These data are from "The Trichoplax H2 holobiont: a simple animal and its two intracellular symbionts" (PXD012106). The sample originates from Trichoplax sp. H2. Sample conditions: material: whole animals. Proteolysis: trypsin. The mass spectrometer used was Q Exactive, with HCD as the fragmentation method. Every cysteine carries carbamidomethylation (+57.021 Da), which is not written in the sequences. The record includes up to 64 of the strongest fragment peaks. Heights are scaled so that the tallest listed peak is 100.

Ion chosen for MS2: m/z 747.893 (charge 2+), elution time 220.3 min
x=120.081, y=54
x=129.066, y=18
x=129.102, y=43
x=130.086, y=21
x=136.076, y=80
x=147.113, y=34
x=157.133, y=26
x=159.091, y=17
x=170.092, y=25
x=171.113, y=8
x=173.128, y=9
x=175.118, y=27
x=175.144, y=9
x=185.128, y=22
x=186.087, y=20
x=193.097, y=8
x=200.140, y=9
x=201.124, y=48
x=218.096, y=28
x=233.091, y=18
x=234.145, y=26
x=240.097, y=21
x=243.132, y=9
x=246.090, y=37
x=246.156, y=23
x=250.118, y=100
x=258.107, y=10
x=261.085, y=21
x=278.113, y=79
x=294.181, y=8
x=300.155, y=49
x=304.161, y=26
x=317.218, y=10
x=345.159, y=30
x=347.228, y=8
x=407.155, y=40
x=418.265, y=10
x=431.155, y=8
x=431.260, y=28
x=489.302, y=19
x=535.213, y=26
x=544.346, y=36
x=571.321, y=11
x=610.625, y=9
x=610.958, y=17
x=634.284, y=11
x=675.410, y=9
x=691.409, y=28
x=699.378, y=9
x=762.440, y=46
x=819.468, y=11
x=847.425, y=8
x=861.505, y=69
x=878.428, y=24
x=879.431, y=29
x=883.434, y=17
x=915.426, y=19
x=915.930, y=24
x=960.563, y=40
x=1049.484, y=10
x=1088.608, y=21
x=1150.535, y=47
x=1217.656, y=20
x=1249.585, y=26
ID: NYEQVVSSVAALSK
Estimated confidence: secure, 99%
Runners-up: none found
Elemental formula: C65H107N17O23; Intensity explained: 51%; Bonds covered: 10 of 13; Protein match: Myosin motor domain-containing protein (TRIADDRAFT_20764, B3RQ46); Residues the ladder does not order: N1-Y2, S7-V9
Fragment ions: y1 (147.113), y2 (234.145), y3 (347.228), y4 (418.265), y5 (489.302), y8 (762.440), y9 (861.505), y9^2 (431.260), y10 (960.563), b2 (278.113), b3 (407.155), b4 (535.213), b5 (634.284), y1-18 (129.102), y1-17 (130.086), b2-17 (261.085), a2 (250.118), internal AL-28 (157.133), internal VA (171.113), internal LS-28 (173.128), internal AL (185.128), internal LS (201.124), internal EQ-18 (240.097), internal EQ (258.107), immonium Y (136.076)